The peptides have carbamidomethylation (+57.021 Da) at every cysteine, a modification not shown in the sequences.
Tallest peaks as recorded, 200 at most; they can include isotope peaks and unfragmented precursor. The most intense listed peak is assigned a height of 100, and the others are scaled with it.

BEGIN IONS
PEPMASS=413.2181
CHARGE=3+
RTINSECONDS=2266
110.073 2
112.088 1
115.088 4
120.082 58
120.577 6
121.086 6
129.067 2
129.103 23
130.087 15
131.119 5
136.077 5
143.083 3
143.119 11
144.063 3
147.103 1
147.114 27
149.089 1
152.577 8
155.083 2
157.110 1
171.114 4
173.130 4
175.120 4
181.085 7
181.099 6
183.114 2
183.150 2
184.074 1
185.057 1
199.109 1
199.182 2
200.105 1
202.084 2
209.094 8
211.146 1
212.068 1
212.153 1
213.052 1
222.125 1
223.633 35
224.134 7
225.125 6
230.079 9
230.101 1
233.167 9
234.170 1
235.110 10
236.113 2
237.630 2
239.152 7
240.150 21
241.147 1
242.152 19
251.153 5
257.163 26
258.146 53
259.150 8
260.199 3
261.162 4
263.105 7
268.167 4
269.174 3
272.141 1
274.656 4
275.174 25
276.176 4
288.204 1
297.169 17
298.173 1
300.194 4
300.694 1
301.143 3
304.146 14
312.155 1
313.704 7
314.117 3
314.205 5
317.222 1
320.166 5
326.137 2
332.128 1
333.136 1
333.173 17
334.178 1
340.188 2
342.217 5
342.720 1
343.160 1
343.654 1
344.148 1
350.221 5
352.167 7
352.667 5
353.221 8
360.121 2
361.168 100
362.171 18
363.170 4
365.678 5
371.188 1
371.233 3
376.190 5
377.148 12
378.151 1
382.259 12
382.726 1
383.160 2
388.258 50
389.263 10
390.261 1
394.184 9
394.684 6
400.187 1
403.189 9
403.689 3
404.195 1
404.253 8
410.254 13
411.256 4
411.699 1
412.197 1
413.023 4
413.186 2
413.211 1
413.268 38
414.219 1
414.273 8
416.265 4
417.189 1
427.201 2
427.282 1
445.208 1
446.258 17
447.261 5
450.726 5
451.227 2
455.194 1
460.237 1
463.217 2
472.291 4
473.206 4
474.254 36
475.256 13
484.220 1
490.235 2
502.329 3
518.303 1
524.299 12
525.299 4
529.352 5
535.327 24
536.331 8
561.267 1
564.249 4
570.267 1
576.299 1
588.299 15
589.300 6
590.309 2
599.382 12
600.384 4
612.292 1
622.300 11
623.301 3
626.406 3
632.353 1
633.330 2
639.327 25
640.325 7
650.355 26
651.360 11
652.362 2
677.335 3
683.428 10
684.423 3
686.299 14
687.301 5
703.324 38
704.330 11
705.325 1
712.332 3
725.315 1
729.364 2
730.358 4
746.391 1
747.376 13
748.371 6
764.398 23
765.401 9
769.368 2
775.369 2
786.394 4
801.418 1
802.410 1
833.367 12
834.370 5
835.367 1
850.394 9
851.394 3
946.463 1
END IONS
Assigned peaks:
112.088: immonium R-NH3
120.082: immonium F
121.086: immonium F 13C
129.103: y1-H2O
130.087: y1-NH3
143.119: int. GL-CO
144.063: b2-NH3++
147.114: y1
152.577: b2++
171.114: int. GL
181.085: b3++
202.084: int. ND-CO
230.079: int. ND
233.167: int. FI-CO
234.170: int. FI-CO 13C
235.110: int. DF-CO
236.113: int. DF-CO 13C
237.630: b4++
242.152: int. IQ
257.163: y2-H2O
258.146: y2-NH3
259.150: y2-NH3 13C
261.162: int. FI
263.105: int. DF
268.167: y4++
275.174: y2
276.176: y2 13C
297.169: b3-CH4SO
298.173: b3-CH4SO 13C
304.146: b2
333.173: a3
334.178: a3 13C
343.160: b3-H2O
343.654: b6-NH3++
352.167: b6++
352.667: b6++ 13C
361.168: b3
362.171: b3 13C
371.233: y3-NH3
376.190: int. DFI
377.148: int. NDF
378.151: int. NDF 13C
388.258: y3
389.263: y3 13C
400.187: int. GLND
410.254: b4-CH4SO
411.256: b4-CH4SO 13C
417.189: b7-NH3++
446.258: a4
447.261: a4 13C
474.254: b4
475.256: b4 13C
490.235: int. LNDF
518.303: y4-NH3
524.299: b5-CH4SO
525.299: b5-CH4SO 13C
535.327: y4
536.331: y4 13C
588.299: b5
589.300: b5 13C
633.330: y5-NH3
639.327: b6-CH4SO
640.325: b6-CH4SO 13C
650.355: y5
651.360: y5 13C
652.362: y5 13C2
686.299: b6-NH3
687.301: b6-NH3 13C
703.324: b6
704.330: b6 13C
746.391: y6-H2O
747.376: y6-NH3
764.398: y6
765.401: y6 13C
786.394: b7-CH4SO
833.367: b7-NH3
834.370: b7-NH3 13C
835.367: b7-NH3 13C2
850.394: b7
851.394: b7 13C
Match: RM[+15.9949]GLNDFIQK, probability 0.99
Mass error: +3.2 ppm
Protein: Serine/threonine-protein kinase Sgk1 (SGK1, O00141)
Position in protein: 32-41
Residues the ladder does not order: R1-M2

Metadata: Organism of origin: Homo sapiens. Enzyme used for proteolysis: trypsin. How were the ions fragmented? By HCD.